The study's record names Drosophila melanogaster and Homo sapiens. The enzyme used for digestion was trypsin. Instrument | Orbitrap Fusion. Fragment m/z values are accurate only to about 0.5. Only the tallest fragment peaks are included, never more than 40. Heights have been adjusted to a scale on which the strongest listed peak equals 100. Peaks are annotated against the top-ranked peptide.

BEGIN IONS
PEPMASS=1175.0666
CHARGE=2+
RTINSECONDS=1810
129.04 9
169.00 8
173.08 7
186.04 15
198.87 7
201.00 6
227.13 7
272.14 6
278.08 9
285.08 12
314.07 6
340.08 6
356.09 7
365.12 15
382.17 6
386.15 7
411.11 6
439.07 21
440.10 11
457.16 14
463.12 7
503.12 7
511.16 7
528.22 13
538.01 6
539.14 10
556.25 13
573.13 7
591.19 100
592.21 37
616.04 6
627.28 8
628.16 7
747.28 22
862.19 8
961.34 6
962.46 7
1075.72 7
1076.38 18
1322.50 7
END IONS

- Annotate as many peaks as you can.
  278.08 y(2) +MK, 365.12 y(3) +S, 591.19 y(5) +PE, 747.28 y(7) +GV, 961.34 y(9) +VD, 1076.38 y(10) +D, 1322.50 y(12) +FV, 186.04 b(2) +GQ, 285.08 b(3) +V, 386.15 b(4) +T, 457.16 b(5) +A, 556.25 b(6) +V, 627.28 b(7) +A, 129.04 y(1)-H2O, 573.13 y(5)-H2O, 169.00 b(2)-NH3, 439.07 b(5)-H2O, 539.14 b(6)-NH3, 528.22 a(6), 862.19 y(8) or y(16)++, 592.21 y(5) isotope

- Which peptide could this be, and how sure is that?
  1. GQVTAVADDGIFVDVDGVPESMK 99%

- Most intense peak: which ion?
  The ion y(5) accounts for m/z 591.19: the last 5 residues (PESMK), charge 1+.

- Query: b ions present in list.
  b2, b3, b4, b5, b6 and b7.

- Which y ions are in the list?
  y2, y3, y5, y7, y9, y10 and y12.

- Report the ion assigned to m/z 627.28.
  The peak at m/z 627.28 comes from b(7), that is, the first 7 residues (GQVTAVA), charge 1+.